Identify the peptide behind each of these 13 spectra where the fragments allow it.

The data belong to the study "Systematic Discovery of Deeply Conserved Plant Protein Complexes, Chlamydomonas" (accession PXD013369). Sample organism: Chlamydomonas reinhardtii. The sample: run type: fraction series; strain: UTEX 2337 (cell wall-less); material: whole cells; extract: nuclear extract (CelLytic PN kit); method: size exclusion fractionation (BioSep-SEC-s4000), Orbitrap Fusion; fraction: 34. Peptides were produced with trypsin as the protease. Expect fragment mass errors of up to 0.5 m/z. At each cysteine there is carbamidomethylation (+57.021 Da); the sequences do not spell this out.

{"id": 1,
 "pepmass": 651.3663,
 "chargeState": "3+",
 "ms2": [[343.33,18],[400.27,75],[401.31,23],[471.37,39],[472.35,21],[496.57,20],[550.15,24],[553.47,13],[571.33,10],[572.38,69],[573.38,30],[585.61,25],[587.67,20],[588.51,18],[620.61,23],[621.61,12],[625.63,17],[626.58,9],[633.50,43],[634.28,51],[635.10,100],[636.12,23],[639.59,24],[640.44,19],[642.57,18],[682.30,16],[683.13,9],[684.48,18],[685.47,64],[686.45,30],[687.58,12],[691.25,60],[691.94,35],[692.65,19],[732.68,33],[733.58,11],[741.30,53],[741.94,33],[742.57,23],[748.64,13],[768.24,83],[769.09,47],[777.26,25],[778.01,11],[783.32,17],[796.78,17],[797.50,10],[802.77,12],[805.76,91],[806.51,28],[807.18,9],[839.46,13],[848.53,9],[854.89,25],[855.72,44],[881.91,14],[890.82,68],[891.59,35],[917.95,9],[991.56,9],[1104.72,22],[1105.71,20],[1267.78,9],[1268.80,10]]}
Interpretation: ATAVEVLVAHLYLTAPQR
Reliability: very high
Taxon: Chlamydomonas reinhardtii
Order taken from the database: A1-T2, A3-V4, E5-V6, P16-R18
Fragment ions: 400.27 (y3) | 471.37 (y4) | 572.38 (y5) | 685.47 (y6) | 848.53 (y7) | 550.15 (y9²⁺) | 585.61 (y10²⁺) | 1268.80 (y11) | 635.10 (y11²⁺) | 805.76 (y14²⁺) | 890.82 (y16²⁺) | 571.33 (b6) | 684.48 (b7) | 991.56 (b10) | 496.57 (b10²⁺) | 1104.72 (b11) | 1267.78 (b12) | 634.28 (b12²⁺) | 777.26 (b15²⁺) | 768.24 (b15-H2O²⁺) | 343.33 (b4 or y6²⁺) | 691.25 (b13²⁺ or y12²⁺) | 741.30 (y13²⁺ or b14²⁺) | 401.31 (y3 isotope) | 573.38 (y5 isotope) | 686.45 (y6 isotope)

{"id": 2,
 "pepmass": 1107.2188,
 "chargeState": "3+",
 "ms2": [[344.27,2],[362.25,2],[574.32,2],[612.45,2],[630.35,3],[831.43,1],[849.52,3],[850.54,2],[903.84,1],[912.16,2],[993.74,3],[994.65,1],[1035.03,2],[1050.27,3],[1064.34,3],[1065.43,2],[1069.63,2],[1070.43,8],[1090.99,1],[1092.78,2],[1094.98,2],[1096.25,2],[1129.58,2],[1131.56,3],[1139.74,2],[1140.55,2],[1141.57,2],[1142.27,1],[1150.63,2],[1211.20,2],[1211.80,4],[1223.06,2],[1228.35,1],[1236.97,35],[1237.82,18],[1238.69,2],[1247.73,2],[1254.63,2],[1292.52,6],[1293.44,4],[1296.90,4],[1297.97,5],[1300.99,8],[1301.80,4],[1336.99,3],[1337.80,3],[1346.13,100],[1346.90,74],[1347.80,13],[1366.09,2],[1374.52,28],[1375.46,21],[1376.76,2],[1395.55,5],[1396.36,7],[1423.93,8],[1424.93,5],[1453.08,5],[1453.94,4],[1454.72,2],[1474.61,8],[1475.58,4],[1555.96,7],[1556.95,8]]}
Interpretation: LSSQDVPTAYAYELEAATIVQSSQVVDAVHK
Reliability: low
Fragment ions: 1069.63 (y10) | 1346.13 (y25²⁺) | 1395.55 (y26²⁺) | 1453.08 (y27²⁺) | 630.35 (b6)

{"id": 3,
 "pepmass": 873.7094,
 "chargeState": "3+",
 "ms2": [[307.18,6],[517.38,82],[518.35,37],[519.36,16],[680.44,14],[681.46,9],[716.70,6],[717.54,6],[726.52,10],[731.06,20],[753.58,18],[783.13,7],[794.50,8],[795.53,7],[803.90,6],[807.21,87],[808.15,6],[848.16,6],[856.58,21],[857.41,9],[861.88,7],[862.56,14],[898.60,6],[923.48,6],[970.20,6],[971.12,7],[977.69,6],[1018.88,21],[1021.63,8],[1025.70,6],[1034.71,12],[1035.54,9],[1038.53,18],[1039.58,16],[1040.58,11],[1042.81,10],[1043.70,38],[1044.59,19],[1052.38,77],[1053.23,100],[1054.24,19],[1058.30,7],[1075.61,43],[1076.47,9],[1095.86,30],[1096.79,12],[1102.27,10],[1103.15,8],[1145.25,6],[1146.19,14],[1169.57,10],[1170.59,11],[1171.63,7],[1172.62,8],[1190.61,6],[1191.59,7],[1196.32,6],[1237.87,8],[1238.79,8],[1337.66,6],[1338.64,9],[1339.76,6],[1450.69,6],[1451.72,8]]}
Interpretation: GATTSSYTEYEFLMDENYPLCK
Reliability: very high
Taxon: Chlamydomonas reinhardtii
Order taken from the database: G1-T4, Y7-E9, Y10-E11, P19-L20, C21-K22
Fragment ions: 307.18 (y2) | 517.38 (y4) | 680.44 (y5) | 794.50 (y6) | 923.48 (y7) | 1038.53 (y8) | 1169.57 (y9) | 1058.30 (y16²⁺) | 1145.25 (y18²⁺) | 898.60 (b9) | 1190.61 (b11) | 1337.66 (b12) | 1450.69 (b13) | 1052.38 (b18²⁺) | 1021.63 (y8-NH3) | 1172.62 (b11-H2O) | 518.35 (y4 isotope)

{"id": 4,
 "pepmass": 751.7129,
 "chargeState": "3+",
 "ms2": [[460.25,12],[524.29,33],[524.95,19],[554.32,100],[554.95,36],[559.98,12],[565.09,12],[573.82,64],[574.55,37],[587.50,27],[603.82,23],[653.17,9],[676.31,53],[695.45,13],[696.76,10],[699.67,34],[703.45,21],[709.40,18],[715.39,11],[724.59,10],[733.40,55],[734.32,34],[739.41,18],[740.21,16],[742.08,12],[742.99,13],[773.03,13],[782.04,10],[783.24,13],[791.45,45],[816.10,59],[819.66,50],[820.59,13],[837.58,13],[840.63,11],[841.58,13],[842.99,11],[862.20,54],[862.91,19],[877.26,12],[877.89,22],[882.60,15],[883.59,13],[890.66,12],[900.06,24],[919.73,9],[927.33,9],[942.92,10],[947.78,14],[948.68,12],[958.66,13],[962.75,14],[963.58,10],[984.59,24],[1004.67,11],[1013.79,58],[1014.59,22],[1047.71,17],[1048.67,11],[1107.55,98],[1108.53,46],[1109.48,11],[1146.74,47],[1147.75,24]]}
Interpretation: GAVPNRPILEVPDWENQYR
Reliability: high
Taxon: Chlamydomonas reinhardtii
Order taken from the database: G1-V3, P4-E10, P12-W14, N16-Q17, Y18-R19
Fragment ions: 709.40 (y5) | 1107.55 (y8) | 554.32 (y8²⁺) | 603.82 (y9²⁺) | 1013.79 (y16²⁺) | 676.31 (y16³⁺) | 1047.71 (b10) | 524.29 (b10²⁺) | 1146.74 (b11) | 573.82 (b11²⁺) | 837.58 (b15²⁺) | 958.66 (b17²⁺) | 1048.67 (b10 isotope) | 1108.53 (y8 isotope) | 1147.75 (b11 isotope)

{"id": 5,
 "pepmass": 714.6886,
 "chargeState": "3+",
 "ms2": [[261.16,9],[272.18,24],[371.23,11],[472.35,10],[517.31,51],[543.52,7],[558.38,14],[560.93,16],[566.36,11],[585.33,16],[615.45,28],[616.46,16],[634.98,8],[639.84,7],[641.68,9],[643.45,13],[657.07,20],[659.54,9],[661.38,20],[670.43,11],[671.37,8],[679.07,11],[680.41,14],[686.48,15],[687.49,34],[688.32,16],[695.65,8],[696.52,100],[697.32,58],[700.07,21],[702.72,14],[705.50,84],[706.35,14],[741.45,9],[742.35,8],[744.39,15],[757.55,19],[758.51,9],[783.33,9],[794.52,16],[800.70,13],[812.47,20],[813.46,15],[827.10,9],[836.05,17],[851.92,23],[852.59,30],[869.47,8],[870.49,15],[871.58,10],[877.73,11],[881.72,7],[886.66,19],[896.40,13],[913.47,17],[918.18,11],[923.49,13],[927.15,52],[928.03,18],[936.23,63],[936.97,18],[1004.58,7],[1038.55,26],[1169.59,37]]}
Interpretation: MAHIDPDTGTVFLNSATVPR
Reliability: high
Taxon: Chlamydomonas reinhardtii
Order taken from the database: M1-V11, N14-S15, P19-R20
Fragment ions: 272.18 (y2) | 371.23 (y3) | 472.35 (y4) | 744.39 (y7) | 1004.58 (y9) | 643.45 (b12²⁺) | 700.07 (b13²⁺) | 800.70 (b15²⁺) | 836.05 (b16²⁺) | 886.66 (b17²⁺) | 936.23 (b18²⁺) | 560.93 (b11-H2O²⁺) | 827.10 (b16-H2O²⁺) | 927.15 (b18-H2O²⁺)

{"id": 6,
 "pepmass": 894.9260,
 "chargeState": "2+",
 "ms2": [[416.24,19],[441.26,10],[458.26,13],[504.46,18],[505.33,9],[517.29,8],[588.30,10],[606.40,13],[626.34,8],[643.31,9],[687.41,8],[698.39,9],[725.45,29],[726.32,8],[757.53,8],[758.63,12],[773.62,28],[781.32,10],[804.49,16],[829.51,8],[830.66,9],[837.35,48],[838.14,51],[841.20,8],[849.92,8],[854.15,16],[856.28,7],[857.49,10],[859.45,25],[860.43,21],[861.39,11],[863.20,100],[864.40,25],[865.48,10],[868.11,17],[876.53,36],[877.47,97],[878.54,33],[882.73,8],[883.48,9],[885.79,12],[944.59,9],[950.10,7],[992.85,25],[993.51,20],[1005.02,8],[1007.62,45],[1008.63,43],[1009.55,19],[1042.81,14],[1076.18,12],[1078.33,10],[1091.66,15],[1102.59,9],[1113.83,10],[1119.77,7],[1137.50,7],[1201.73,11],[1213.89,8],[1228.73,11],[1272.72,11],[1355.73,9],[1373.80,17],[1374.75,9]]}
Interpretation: GADGM[Oxidation]LHFSGLVATPDGK
Reliability: high
Taxon: Chlamydomonas reinhardtii
Order taken from the database: G1-D3, G4-L6, G10-L11, P15-K18
Fragment ions: 416.24 (y4) | 517.29 (y5) | 588.30 (y6) | 687.41 (y7) | 857.49 (y9) | 944.59 (y10) | 1091.66 (y11) | 1228.73 (y12) | 773.62 (y15²⁺) | 698.39 (b7) | 1102.59 (b11) | 1201.73 (b12) | 1272.72 (b13) | 1373.80 (b14) | 1355.73 (b14-H2O) | 1374.75 (b14 isotope)

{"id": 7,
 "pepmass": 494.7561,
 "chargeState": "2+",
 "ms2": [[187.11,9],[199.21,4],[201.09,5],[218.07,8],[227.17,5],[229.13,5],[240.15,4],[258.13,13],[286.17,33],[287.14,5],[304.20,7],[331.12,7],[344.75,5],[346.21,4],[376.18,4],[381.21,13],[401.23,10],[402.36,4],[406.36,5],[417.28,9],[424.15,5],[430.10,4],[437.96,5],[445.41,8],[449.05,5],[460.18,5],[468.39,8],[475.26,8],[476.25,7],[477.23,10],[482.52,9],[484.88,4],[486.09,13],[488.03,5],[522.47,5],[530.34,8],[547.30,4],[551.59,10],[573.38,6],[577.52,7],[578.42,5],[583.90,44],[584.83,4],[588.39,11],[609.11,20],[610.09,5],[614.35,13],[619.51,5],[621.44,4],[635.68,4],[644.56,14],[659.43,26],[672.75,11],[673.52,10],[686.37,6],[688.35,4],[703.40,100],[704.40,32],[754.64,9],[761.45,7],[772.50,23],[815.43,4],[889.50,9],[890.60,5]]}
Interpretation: VWDLEAAGK
Reliability: high
Taxon: Chlamydomonas reinhardtii
Order taken from the database: A6-K9
Fragment ions: 346.21 (y4) | 475.26 (y5) | 588.39 (y6) | 703.40 (y7) | 889.50 (y8) | 445.41 (y8²⁺) | 286.17 (b2) | 401.23 (b3) | 187.11 (y2-NH3) | 258.13 (a2 or y3-NH3) | 486.09 (prec-H2O²⁺) | 704.40 (y7 isotope) | 890.60 (y8 isotope)

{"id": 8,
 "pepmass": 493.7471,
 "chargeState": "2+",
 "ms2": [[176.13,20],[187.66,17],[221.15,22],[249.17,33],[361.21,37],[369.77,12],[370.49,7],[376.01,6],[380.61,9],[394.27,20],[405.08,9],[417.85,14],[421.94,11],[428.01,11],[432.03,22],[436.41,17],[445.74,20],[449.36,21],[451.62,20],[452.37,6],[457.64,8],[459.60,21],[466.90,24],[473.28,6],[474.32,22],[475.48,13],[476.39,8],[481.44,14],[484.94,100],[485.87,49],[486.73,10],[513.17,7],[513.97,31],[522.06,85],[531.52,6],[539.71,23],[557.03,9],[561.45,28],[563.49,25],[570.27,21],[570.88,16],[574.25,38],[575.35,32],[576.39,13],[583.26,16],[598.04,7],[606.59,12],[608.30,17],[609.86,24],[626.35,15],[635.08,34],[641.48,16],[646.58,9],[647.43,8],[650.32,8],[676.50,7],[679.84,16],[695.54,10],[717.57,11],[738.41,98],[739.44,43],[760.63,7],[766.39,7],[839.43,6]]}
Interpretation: FTYTIADR
Reliability: very high
Taxon: Chlamydomonas reinhardtii
Order taken from the database: A6-R8
Fragment ions: 361.21 (y3) | 474.32 (y4) | 575.35 (y5) | 738.41 (y6) | 369.77 (y6²⁺) | 839.43 (y7) | 249.17 (b2) | 513.17 (b4) | 626.35 (b5) | 394.27 (b3-H2O) | 608.30 (b5-H2O) | 221.15 (a2) | 484.94 (prec-H2O²⁺) | 576.39 (y5 isotope) | 739.44 (y6 isotope)

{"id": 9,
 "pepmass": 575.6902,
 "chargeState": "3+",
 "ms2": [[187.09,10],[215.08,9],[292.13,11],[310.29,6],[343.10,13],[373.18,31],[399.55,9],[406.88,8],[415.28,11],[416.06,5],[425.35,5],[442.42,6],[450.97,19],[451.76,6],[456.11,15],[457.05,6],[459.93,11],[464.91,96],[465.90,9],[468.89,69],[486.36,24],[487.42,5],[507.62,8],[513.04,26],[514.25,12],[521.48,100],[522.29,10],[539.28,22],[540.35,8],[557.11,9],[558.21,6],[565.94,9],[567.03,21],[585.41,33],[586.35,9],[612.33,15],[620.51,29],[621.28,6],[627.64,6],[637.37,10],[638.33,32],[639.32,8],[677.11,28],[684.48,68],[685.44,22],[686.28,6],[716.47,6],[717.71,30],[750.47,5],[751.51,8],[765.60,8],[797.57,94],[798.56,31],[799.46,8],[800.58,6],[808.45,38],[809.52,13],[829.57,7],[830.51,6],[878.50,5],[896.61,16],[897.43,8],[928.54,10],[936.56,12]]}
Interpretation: YKKPAQLVLVVLPEK
Reliability: very high
Taxon: Chlamydomonas reinhardtii
Order taken from the database: Y1-K2, K3-Q6, P13-K15
Fragment ions: 373.18 (y3) | 486.36 (y4) | 585.41 (y5) | 684.48 (y6) | 797.57 (y7) | 399.55 (y7²⁺) | 896.61 (y8) | 717.71 (y13²⁺) | 292.13 (b2) | 716.47 (b6) | 829.57 (b7) | 415.28 (b7²⁺) | 928.54 (b8) | 464.91 (b8²⁺) | 521.48 (b9²⁺) | 620.51 (b11²⁺) | 677.11 (b12²⁺) | 487.42 (y4 isotope) | 586.35 (y5 isotope) | 685.44 (y6 isotope) | 798.56 (y7 isotope) | 897.43 (y8 isotope)

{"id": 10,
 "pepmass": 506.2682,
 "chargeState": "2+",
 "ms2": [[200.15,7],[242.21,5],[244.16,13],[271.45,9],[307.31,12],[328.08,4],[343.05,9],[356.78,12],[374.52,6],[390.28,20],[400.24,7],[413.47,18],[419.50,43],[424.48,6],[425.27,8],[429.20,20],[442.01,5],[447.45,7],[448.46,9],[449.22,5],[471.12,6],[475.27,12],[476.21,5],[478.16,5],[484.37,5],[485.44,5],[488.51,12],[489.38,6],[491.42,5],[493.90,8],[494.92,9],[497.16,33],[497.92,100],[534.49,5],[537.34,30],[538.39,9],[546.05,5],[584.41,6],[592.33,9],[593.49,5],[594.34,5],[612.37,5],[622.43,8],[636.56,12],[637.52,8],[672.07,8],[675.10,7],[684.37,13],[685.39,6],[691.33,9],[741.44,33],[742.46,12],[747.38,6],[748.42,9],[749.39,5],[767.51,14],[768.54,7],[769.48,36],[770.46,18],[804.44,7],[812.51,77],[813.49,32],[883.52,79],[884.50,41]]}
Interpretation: KAAGFFGTGR
Reliability: very high
Taxon: Chlamydomonas reinhardtii
Order taken from the database: G7-G9
Fragment ions: 390.28 (y4) | 537.34 (y5) | 684.37 (y6) | 741.44 (y7) | 812.51 (y8) | 883.52 (y9) | 200.15 (b2) | 475.27 (b5) | 622.43 (b6) | 419.50 (b9²⁺) | 497.16 (prec-H2O²⁺) | 476.21 (b5 isotope) | 538.39 (y5 isotope) | 685.39 (y6 isotope) | 742.46 (y7 isotope) | 813.49 (y8 isotope) | 884.50 (y9 isotope)

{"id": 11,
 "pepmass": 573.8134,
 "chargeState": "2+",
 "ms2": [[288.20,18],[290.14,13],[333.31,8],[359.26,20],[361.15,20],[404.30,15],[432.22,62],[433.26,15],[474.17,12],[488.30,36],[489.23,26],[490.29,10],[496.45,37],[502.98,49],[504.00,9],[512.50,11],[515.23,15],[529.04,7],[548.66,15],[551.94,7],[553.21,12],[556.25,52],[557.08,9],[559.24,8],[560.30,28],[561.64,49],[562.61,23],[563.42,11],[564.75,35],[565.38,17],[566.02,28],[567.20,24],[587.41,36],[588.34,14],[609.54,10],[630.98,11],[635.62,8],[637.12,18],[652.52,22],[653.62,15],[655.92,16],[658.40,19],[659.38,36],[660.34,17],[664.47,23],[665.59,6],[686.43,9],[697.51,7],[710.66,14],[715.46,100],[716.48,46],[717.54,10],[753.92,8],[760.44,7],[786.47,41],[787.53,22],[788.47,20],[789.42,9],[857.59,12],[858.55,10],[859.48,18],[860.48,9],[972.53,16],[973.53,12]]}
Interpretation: AAFAAGAVEALR
Reliability: very high
Taxon: Chlamydomonas reinhardtii
Order taken from the database: none
Fragment ions: 288.20 (y2) | 359.26 (y3) | 488.30 (y4) | 587.41 (y5) | 658.40 (y6) | 715.46 (y7) | 786.47 (y8) | 857.59 (y9) | 502.98 (y10²⁺) | 290.14 (b3) | 361.15 (b4) | 432.22 (b5) | 560.30 (b7) | 659.38 (b8) | 859.48 (b10) | 972.53 (b11) | 697.51 (y7-H2O) | 404.30 (a5) | 760.44 (a9) | 564.75 (prec-H2O²⁺) | 433.26 (b5 isotope) | 588.34 (y5 isotope) | 660.34 (b8 isotope) | 716.48 (y7 isotope) | 787.53 (y8 isotope) | 860.48 (b10 isotope) | 973.53 (b11 isotope)

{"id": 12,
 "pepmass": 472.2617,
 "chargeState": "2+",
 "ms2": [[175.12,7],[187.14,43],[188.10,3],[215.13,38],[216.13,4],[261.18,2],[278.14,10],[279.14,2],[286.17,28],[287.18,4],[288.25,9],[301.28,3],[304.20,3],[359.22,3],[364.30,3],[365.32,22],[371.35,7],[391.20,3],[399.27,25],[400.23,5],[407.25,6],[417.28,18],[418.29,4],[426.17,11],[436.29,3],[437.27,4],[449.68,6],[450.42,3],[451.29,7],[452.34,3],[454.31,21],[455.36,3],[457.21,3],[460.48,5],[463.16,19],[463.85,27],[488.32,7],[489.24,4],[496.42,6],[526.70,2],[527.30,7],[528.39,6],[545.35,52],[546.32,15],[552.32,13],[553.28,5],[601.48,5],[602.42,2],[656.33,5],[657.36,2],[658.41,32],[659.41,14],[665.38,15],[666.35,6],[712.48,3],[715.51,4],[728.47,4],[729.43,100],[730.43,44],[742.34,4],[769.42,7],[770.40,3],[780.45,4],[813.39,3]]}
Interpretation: DVALQELR
Reliability: very high
Taxon: Chlamydomonas reinhardtii
Order taken from the database: D1-V2
Fragment ions: 175.12 (y1) | 288.25 (y2) | 417.28 (y3) | 545.35 (y4) | 658.41 (y5) | 729.43 (y6) | 365.32 (y6²⁺) | 215.13 (b2) | 286.17 (b3) | 399.27 (b4) | 656.33 (b6) | 769.42 (b7) | 712.48 (y6-NH3) | 187.14 (a2) | 463.16 (prec-H2O²⁺) | 418.29 (y3 isotope) | 546.32 (y4 isotope) | 657.36 (b6 isotope) | 659.41 (y5 isotope) | 730.43 (y6 isotope) | 770.40 (b7 isotope)

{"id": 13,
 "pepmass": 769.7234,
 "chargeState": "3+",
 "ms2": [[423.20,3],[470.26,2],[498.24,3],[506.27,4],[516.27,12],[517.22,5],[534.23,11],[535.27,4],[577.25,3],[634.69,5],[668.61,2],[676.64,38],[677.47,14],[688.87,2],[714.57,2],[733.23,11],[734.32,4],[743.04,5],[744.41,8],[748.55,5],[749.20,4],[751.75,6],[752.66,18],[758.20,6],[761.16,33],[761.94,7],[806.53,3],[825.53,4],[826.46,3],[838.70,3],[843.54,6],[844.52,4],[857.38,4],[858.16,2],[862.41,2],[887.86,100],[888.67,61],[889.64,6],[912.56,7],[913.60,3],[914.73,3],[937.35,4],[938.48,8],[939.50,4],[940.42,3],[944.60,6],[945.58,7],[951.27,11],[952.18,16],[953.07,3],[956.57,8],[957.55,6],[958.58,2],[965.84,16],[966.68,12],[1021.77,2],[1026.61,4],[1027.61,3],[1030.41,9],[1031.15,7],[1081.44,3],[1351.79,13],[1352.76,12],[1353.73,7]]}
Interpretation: M[Oxidation]TEGVPLVIPEVNPEAMSHIK
Reliability: very high
Taxon: Chlamydomonas reinhardtii
Order taken from the database: M1-T2, G4-V5, P6-L7, P10-V12, P14-K21
Fragment ions: 912.56 (y8) | 1026.61 (y9) | 1351.79 (y12) | 676.64 (y12²⁺) | 733.23 (y13²⁺) | 887.86 (y16²⁺) | 965.84 (y18²⁺) | 1030.41 (y19²⁺) | 534.23 (b5) | 744.41 (b7) | 843.54 (b8) | 956.57 (b9) | 516.27 (b5-H2O) | 825.53 (b8-H2O) | 517.22 (b5-H2O isotope) | 535.27 (b5 isotope) | 844.52 (b8 isotope) | 913.60 (y8 isotope) | 957.55 (b9 isotope) | 1027.61 (y9 isotope) | 1352.76 (y12 isotope)